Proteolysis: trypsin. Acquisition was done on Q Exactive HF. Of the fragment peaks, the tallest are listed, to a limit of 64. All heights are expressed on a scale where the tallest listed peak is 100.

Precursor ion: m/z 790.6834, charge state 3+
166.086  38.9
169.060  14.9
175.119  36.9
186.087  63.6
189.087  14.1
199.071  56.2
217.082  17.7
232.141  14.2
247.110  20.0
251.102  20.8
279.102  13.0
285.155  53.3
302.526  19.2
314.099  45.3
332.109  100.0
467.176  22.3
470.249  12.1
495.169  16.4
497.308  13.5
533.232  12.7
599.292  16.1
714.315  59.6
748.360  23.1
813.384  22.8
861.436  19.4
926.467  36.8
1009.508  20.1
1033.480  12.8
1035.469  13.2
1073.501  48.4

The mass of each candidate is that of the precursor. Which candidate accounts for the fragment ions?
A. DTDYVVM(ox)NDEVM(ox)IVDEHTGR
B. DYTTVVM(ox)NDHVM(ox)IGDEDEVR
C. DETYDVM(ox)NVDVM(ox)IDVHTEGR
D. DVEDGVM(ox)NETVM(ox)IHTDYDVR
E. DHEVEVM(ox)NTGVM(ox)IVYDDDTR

The answer is A. b and y ions matched to peaks: 11 for A, 2 for B, 6 for C, 1 for D and 1 for E.

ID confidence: very high, 99%
Labelled peaks: y1 = 175.119 | a2 = 189.087 | b2-H2O = 199.071 | b2 = 217.082 | y2 = 232.141 | internal VM(ox) = 247.110 | b3-H2O = 314.099 | b3 = 332.109 | a4 = 467.176 | y4 = 470.249 | b4 = 495.169 | y5 = 599.292 | y6 = 714.315 | y7 = 813.384 | y8 = 926.467 | y9-CH4SO = 1009.508 | y9 = 1073.501